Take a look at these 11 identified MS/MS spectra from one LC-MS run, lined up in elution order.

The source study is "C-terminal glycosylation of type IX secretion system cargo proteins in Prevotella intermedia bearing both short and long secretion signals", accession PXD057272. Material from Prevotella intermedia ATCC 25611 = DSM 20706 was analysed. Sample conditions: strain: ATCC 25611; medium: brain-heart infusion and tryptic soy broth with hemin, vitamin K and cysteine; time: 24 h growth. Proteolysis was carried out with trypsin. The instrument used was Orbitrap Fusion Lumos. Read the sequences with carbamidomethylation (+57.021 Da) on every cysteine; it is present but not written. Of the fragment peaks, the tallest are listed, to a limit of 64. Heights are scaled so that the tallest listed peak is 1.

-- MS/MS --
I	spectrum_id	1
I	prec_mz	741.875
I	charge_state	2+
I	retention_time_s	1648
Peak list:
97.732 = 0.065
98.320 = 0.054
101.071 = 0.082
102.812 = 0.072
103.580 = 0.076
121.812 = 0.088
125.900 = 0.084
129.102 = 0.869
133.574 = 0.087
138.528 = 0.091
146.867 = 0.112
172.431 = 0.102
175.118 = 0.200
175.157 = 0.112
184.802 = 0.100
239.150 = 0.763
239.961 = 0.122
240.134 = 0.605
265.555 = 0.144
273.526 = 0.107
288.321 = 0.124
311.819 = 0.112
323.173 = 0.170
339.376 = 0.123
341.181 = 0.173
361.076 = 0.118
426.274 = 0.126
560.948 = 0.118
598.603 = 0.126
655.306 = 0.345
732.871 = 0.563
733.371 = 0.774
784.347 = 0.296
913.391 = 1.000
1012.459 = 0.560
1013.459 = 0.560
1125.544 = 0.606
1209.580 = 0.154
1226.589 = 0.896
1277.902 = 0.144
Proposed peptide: QKTLVEEYTSER
Confidence: 0.99
Lower-ranked matches: nothing close
Theoretical neutral mass: 1481.7362 Da | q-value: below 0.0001
Interpreted peaks:
175.12,y1
655.31,y5
784.35,y6
913.39,y7
1012.46,y8
1125.54,y9
1226.59,y10
239.15,b2-H2O
240.13,b2-NH3
341.18,b3-NH3
101.07,a1
732.87,parent-H2O(2+)
733.37,parent-H2O(2+) iso1
1013.46,y8 iso1

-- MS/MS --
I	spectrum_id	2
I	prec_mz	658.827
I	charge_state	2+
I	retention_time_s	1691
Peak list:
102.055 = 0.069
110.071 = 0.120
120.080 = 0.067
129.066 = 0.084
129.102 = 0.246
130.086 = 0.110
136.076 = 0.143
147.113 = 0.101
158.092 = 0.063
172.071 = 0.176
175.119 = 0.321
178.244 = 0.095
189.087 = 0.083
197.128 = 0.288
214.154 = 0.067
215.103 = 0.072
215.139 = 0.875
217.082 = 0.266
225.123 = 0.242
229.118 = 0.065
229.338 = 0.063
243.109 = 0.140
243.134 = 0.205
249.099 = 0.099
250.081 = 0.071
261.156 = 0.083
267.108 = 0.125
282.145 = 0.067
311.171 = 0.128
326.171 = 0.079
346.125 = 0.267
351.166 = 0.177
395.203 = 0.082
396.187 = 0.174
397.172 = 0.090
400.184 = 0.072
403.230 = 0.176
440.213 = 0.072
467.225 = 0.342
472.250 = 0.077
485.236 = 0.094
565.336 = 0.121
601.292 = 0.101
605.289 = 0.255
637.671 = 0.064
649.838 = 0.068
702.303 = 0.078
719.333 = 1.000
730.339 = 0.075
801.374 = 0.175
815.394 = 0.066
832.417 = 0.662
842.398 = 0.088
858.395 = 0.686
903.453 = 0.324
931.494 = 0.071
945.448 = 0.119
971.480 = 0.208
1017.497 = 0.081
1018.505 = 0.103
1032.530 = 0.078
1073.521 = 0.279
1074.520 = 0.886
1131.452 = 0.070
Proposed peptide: EIGNAINSDVER
Confidence: 0.99
Lower-ranked matches: nothing close
Theoretical neutral mass: 1315.6368 Da | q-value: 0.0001
Interpreted peaks:
175.12,y1
403.23,y3
605.29,y5
719.33,y6
832.42,y7
903.45,y8
1017.50,y9
1074.52,y10
243.13,b2
485.24,b5
158.09,y1-NH3
702.30,y6-NH3
351.17,y6-H2O(2+)
815.39,y7-NH3
225.12,b2-H2O
282.15,b3-H2O
396.19,b4-H2O
397.17,b4-NH3
467.23,b5-H2O
102.06,a1
215.14,a2
172.07,int GN
215.10,int DV
229.12,int VE
243.11,int GNA
1018.51,y9 iso1

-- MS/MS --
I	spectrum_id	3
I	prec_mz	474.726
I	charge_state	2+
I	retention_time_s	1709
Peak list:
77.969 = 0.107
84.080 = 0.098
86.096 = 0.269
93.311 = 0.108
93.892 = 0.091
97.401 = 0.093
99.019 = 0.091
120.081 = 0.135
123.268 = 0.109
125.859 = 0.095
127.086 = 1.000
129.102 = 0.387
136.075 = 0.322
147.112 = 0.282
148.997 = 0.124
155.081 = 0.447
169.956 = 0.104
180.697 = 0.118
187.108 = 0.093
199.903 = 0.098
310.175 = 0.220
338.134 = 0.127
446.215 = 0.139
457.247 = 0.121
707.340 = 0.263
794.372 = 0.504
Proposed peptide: GPSSYFYK
Confidence: 0.99
Lower-ranked matches: nothing close
Theoretical neutral mass: 947.4389 Da | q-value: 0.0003
Interpreted peaks:
147.11,y1
310.18,y2
457.25,y3
707.34,y5
794.37,y6
446.22,y7(2+)
155.08,b2
129.10,y1-H2O
127.09,a2
338.13,int SSY
84.08,immonium K-NH3
120.08,immonium F
136.08,immonium Y

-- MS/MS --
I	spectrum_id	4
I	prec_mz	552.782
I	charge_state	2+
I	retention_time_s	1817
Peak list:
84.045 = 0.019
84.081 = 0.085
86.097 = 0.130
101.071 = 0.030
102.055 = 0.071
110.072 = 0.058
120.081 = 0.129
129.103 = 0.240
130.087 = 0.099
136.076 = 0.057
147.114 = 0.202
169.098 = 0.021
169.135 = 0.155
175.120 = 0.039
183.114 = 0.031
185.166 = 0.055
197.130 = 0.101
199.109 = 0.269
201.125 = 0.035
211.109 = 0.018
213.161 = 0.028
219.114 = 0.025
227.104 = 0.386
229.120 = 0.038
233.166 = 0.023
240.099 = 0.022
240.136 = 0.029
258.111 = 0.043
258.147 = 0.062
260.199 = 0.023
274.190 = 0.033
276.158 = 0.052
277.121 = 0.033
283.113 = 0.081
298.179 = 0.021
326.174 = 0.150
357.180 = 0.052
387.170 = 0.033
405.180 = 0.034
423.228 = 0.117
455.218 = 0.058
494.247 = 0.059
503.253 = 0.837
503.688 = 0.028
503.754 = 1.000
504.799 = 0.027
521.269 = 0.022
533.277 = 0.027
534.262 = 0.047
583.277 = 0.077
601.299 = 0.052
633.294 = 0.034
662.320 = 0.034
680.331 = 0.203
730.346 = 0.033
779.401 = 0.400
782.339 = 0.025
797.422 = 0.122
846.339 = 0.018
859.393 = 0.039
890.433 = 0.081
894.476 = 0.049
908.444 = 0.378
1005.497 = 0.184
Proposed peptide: VPEVEQFEK
Confidence: 0.99
Lower-ranked matches: nothing close
Theoretical neutral mass: 1103.5499 Da | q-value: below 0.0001
Interpreted peaks:
147.11,y1
276.16,y2
423.23,y3
680.33,y5
779.40,y6
908.44,y7
1005.50,y8
503.25,y8(2+)
197.13,b2
326.17,b3
129.10,y1-H2O
130.09,y1-NH3
258.15,y2-H2O
533.28,y4-H2O
534.26,y4-NH3
662.32,y5-H2O
890.43,y7-H2O
494.25,y8-H2O(2+)
169.14,a2
298.18,a3
199.11,int PE-CO
201.13,int EV-CO
211.11,int EV-H2O
227.10,int PE
229.12,int EV
240.10,int EQ-H2O
258.11,int EQ
277.12,int FE
357.18,int VEQ
387.17,int EQF-H2O
405.18,int EQF
455.22,int PEVE
583.28,int PEVEQ
730.35,int PEVEQF
84.05,immonium E-H2O
84.08,immonium K-NH3
101.07,immonium Q
102.06,immonium E
120.08,immonium F
503.75,y8(2+) iso1

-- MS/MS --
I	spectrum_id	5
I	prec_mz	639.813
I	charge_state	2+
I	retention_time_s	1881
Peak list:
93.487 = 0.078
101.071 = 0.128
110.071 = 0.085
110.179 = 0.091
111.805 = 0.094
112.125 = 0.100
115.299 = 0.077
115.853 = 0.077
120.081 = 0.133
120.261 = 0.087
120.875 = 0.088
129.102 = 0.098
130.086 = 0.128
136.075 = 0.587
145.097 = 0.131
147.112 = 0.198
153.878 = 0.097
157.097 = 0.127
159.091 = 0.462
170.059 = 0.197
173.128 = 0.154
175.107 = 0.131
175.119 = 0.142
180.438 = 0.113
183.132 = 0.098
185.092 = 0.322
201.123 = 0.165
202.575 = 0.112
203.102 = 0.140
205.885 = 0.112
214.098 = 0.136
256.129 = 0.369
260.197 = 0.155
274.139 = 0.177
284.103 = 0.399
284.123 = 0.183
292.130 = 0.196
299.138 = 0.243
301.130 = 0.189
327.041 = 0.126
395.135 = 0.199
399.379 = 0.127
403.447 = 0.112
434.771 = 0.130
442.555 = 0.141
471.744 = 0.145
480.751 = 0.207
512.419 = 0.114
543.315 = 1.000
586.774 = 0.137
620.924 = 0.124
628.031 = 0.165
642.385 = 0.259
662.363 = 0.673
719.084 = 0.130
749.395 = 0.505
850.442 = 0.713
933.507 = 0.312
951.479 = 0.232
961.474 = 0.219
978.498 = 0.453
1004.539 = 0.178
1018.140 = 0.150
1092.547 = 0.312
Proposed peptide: WNQTSPYNLR
Confidence: 0.99
Lower-ranked matches: nothing close
Theoretical neutral mass: 1277.6153 Da | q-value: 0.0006
Interpreted peaks:
175.12,y1
662.36,y5
749.40,y6
850.44,y7
978.50,y8
1092.55,y9
301.13,b2
961.47,y8-NH3
480.75,y8-H2O(2+)
284.10,b2-NH3
101.07,immonium Q
136.08,immonium Y
159.09,immonium W
Likely also present: TTAAYQVPADIK, charge 2, m/z 639.34; its peaks: y1 147.11, b2 203.10, y2 260.20, b3 274.14, y5 543.32, y6 642.39, y8 933.51, y9 1004.54

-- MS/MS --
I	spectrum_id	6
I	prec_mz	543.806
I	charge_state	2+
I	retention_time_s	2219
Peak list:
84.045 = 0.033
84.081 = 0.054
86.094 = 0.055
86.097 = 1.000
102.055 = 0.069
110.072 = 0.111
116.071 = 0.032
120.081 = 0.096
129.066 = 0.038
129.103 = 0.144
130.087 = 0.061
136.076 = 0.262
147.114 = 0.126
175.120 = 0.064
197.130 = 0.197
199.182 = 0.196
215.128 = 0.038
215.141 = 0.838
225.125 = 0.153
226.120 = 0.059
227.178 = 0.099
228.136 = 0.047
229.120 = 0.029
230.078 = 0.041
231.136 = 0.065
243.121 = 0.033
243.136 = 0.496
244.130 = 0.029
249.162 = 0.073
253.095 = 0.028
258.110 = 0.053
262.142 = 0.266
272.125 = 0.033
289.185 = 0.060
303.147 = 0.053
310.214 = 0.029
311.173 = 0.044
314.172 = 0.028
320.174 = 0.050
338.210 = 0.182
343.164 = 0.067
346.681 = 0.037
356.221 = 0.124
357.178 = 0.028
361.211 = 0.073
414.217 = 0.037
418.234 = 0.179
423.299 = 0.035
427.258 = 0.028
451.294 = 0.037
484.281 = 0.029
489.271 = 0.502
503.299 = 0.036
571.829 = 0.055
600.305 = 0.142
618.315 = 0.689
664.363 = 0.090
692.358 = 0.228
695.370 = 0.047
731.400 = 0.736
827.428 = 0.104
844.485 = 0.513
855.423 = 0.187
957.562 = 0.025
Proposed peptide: ELLLEAGVDK
Confidence: 0.99
Lower-ranked matches: nothing close
Theoretical neutral mass: 1085.5968 Da | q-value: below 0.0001
Interpreted peaks:
147.11,y1
262.14,y2
361.21,y3
418.23,y4
489.27,y5
618.32,y6
731.40,y7
844.49,y8
957.56,y9
243.14,b2
356.22,b3
129.10,y1-H2O
130.09,y1-NH3
244.13,y2-H2O
600.31,y6-H2O
225.13,b2-H2O
338.21,b3-H2O
451.29,b4-H2O
102.06,a1
215.14,a2
129.07,int AG
199.18,int LL-CO
227.18,int LL
228.14,int AGV
258.11,int EAG
272.13,int GVD
314.17,int LEA
343.16,int AGVD
357.18,int EAGV
427.26,int LLEA
84.05,immonium E-H2O
84.08,immonium K-NH3
86.10,immonium L/I

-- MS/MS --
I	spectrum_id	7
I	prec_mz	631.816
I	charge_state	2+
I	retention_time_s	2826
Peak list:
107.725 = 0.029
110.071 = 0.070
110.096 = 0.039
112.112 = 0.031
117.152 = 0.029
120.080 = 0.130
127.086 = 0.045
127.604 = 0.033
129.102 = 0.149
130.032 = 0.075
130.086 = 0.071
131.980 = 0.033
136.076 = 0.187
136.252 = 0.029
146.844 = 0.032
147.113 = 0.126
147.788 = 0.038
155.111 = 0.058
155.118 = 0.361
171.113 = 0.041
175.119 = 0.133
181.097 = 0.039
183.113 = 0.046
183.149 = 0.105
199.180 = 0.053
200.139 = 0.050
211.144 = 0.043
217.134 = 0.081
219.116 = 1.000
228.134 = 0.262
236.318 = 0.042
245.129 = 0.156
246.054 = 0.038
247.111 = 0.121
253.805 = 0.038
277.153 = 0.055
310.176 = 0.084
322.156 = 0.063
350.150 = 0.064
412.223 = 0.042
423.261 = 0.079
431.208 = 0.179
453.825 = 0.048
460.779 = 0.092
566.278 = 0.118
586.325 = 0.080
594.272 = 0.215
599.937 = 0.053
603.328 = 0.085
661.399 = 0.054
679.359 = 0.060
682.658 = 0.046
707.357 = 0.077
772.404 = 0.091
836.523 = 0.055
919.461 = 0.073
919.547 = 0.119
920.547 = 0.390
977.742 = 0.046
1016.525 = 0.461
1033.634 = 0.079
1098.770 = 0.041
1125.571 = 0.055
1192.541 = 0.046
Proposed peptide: M(+15.99)VPFWYLYK
Confidence: 0.99
Lower-ranked matches: nothing close
Theoretical neutral mass: 1261.6206 Da | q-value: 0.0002
Interpreted peaks:
147.11,y1
310.18,y2
423.26,y3
586.33,y4
772.40,y5
1016.53,y7
247.11,b2
129.10,y1-H2O
130.09,y1-NH3
183.11,b2-CH4SO
219.12,a2
431.21,int PFW
594.27,int PFWY
707.36,int PFWYL
120.08,immonium F
136.08,immonium Y

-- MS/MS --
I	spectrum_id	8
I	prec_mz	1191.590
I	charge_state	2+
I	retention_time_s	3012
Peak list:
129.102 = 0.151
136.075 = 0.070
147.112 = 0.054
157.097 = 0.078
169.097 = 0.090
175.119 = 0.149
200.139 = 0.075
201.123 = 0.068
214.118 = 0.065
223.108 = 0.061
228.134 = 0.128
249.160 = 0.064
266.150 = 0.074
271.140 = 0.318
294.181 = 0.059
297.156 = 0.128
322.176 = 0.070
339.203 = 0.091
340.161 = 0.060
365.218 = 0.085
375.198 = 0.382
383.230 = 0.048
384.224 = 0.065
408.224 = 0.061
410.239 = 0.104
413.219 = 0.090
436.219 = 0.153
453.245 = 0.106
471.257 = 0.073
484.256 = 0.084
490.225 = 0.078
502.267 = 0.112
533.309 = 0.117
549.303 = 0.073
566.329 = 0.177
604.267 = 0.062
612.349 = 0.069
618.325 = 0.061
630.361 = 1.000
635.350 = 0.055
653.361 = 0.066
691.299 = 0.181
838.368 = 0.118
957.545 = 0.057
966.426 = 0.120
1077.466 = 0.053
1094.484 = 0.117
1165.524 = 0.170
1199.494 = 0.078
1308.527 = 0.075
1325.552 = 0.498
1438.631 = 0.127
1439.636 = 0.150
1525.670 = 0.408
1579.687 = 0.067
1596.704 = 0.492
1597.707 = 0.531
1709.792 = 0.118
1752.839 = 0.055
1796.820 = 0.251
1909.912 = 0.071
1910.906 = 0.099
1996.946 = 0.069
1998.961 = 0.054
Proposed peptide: YLDDNDGKYDLIVLDPPAFAK
Confidence: 0.90
Lower-ranked matches: nothing close
Theoretical neutral mass: 2381.1791 Da | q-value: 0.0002
Interpreted peaks:
147.11,y1
365.22,y3
533.31,y5
630.36,y6
957.55,y9
1199.49,b10
1752.84,b15
129.10,y1-H2O
200.14,y2-H2O
201.12,y2-NH3
249.16,a2
136.08,immonium Y
Likely also present: GVNLSLSIASICAQQFSNDAER, charge 2, m/z 1190.58; its peaks: b2 157.10, y1 175.12, b3 271.14, y3 375.20, b4 384.22, b5 471.26, y4 490.23, y5 604.27, y6 691.30, y7 838.37, y8 966.43, y9 1094.48, y10 1165.52, y11 1325.55, y12 1438.63, y13 1525.67, y14 1596.70, y15 1709.79, y16 1796.82, y17 1909.91, y18 1996.95

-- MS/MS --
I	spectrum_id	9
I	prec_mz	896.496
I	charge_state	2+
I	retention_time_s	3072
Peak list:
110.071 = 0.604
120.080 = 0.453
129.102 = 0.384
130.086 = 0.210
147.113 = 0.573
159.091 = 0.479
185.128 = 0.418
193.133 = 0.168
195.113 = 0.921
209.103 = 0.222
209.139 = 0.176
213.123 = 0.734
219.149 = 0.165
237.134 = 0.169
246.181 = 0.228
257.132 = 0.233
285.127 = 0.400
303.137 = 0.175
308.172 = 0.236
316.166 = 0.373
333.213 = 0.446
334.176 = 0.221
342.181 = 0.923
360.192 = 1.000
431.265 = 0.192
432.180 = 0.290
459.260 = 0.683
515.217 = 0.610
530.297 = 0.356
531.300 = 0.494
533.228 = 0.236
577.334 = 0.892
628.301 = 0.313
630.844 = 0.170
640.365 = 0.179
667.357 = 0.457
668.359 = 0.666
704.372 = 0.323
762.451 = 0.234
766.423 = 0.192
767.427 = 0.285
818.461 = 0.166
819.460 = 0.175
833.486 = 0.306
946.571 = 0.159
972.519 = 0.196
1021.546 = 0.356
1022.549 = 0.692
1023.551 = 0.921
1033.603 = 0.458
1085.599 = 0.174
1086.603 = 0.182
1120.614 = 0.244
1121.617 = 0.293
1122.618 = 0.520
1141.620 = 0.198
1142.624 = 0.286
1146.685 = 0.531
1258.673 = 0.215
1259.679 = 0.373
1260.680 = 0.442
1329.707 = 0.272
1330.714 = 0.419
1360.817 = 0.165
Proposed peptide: (+42.01)-M(+15.99)LETILSIAGKPGLYK
Confidence: 0.99
Lower-ranked matches: nothing close
Theoretical neutral mass: 1790.9852 Da | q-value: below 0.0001
Interpreted peaks:
147.11,y1
577.33,y5
762.45,y7
833.49,y8
946.57,y9
1033.60,y10
1146.69,y11
1360.82,y13
303.14,b2
432.18,b3
533.23,b4
129.10,y1-H2O
130.09,y1-NH3
285.13,b2-H2O
515.22,b4-H2O
628.30,b5-H2O
334.18,int GLY

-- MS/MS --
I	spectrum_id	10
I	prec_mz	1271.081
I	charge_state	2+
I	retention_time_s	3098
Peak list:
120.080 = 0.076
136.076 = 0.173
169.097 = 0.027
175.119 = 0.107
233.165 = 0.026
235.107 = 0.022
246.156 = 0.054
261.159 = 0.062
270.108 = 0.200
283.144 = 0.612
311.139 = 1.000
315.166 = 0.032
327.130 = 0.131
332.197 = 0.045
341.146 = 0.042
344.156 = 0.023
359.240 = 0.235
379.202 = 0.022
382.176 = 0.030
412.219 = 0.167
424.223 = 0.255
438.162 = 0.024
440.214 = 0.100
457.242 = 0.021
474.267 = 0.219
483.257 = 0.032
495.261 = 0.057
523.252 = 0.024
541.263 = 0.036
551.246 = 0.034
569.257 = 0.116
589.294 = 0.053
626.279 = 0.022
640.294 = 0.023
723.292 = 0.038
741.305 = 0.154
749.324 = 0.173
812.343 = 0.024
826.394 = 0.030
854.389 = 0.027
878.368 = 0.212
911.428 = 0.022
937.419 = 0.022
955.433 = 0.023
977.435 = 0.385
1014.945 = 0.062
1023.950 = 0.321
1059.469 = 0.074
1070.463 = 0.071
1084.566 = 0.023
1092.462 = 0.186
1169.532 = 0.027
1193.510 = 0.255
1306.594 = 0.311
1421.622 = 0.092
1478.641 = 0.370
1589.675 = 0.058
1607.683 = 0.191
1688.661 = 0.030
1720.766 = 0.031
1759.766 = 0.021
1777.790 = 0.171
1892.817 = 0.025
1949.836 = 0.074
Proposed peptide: YFIAPGDGLEGDLTDVECDDIAR
Confidence: 0.99
Lower-ranked matches: nothing close
Theoretical neutral mass: 2540.1377 Da | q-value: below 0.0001
Interpreted peaks:
175.12,y1
246.16,y2
359.24,y3
474.27,y4
589.29,y5
749.32,y6
878.37,y7
977.44,y8
1092.46,y9
1193.51,y10
1306.59,y11
1421.62,y12
1478.64,y13
1607.68,y14
1720.77,y15
1777.79,y16
1892.82,y17
1949.84,y18
1023.95,y19(2+)
1059.47,y20(2+)
311.14,b2
424.22,b3
495.26,b4
457.24,y4-NH3
1589.68,y14-H2O
1759.77,y16-H2O
1014.95,y19-H2O(2+)
283.14,a2
169.10,int AP
233.17,int FI-CO
261.16,int FI
270.11,int PGD
327.13,int PGDG
332.20,int FIA
341.15,int APGD
440.21,int PGDGL
569.26,int PGDGLE
120.08,immonium F
136.08,immonium Y

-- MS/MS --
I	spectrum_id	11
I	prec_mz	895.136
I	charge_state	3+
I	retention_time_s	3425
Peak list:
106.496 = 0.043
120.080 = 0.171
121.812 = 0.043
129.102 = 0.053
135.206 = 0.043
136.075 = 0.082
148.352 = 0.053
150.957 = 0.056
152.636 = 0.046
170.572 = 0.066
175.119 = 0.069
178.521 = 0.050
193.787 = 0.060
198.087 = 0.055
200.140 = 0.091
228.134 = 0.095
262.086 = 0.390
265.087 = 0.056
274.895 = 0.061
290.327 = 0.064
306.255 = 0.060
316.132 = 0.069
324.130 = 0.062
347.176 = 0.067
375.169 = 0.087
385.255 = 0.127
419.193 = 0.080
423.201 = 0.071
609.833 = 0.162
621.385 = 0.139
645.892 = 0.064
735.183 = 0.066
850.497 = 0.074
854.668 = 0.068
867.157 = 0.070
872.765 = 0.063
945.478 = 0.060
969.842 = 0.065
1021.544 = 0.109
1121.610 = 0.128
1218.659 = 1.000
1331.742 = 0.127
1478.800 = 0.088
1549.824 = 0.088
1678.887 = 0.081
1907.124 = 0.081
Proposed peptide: GGM(+15.99)IVDVFGIEAFLPGSQIDVHPIR
Confidence: 0.90
Lower-ranked matches: nothing close
Theoretical neutral mass: 2682.3840 Da | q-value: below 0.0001
Interpreted peaks:
175.12,y1
385.26,y3
621.39,y5
1121.61,y10
1218.66,y11
609.83,y11(2+)
1331.74,y12
1478.80,y13
1678.89,y15
262.09,b3
375.17,b4
198.09,b3-CH4SO
347.18,a4
419.19,int DVFG
120.08,immonium F